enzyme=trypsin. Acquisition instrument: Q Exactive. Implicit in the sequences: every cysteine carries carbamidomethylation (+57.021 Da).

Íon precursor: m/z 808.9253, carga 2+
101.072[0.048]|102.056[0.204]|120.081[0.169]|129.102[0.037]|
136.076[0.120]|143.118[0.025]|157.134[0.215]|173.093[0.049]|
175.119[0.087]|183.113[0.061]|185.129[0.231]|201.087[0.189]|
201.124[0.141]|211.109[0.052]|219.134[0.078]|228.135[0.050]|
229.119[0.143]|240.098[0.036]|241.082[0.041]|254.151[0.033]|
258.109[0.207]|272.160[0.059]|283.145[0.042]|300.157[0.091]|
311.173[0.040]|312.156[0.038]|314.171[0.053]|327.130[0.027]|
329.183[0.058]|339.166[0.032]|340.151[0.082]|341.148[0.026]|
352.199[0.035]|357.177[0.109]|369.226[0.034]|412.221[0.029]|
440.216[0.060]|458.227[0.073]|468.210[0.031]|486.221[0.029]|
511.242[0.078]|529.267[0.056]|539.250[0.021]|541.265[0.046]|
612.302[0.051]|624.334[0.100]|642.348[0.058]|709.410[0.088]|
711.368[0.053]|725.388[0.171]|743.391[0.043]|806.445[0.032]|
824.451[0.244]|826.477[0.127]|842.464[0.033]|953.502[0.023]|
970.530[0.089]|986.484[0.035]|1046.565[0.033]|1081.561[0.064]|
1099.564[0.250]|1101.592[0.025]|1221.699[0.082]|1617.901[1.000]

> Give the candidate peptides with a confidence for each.
IAEGTGLTVQEVEALS (99%)

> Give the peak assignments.
219.134 is y2 | 185.129 is b2 | 314.171 is b3 | 529.267 is b6 | 642.348 is b7 | 743.391 is b8 | 842.464 is b9 | 970.530 is b10 | 1099.564 is b11 | 201.124 is y2-H2O | 272.160 is y3-H2O | 624.334 is b7-H2O | 725.388 is b8-H2O | 824.451 is b9-H2O | 953.502 is b10-NH3 | 1081.561 is b11-H2O | 157.134 is a2 | 240.098 is int AEG-H2O | 258.109 is int AEG | 300.157 is int VEA | 311.173 is int TVQ-H2O | 329.183 is int TVQ | 339.166 is int VQE-H2O | 357.177 is int VQE | 458.227 is int TVQE | 486.221 is int QEVE | 101.072 is imm(Q) | 102.056 is imm(E)

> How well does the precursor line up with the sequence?
The computed m/z is 808.9225; the error is therefore +3.4 ppm.